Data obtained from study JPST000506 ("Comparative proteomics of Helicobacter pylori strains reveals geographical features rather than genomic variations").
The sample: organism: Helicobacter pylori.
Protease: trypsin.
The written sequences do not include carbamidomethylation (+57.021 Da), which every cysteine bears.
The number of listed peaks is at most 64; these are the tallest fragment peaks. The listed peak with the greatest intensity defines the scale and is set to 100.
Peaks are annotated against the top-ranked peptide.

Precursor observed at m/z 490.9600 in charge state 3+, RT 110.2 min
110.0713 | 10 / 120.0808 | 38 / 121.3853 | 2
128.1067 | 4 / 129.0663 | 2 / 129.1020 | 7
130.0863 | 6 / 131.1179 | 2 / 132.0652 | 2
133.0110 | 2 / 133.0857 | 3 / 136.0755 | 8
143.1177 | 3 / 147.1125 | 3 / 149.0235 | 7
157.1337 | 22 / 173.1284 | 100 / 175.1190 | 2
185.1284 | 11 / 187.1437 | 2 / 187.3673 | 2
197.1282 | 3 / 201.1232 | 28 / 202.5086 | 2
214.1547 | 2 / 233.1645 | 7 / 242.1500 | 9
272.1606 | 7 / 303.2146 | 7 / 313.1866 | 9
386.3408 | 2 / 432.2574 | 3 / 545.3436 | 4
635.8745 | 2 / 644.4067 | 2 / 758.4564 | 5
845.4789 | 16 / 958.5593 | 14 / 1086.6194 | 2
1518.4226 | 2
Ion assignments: 173.13 a2 | 201.12 b2 | 157.13 LA-CO internal | 845.48 y7 | 958.56 y8 | 185.13 LA internal | 242.15 LQ internal | 313.19 ALQ internal | 129.10 y1-H2O | 303.21 y2 | 272.16 b3 | 130.09 y1-NH3 | 758.46 y6 | 545.34 y4 | 432.26 y3 | 147.11 y1 | 644.41 y5 | 1086.62 y9 | 214.15 LQ-CO internal | 635.87 y11 2+
Peptide matches: {"SLALQLSNVLERK": "99%"}
Mods: none; Formula: C64H115N19O20; Calculated monoisotopic mass: 1469.8566 Da; Matched intensity: 71%; Protein match: Neuraminyllactose-binding hemagglutinin (F7218_05985, A0A7K1P149); Protein's organism: Helicobacter pylori; Measured neutral mass: 1469.858 Da; Order taken from the database: S1-L2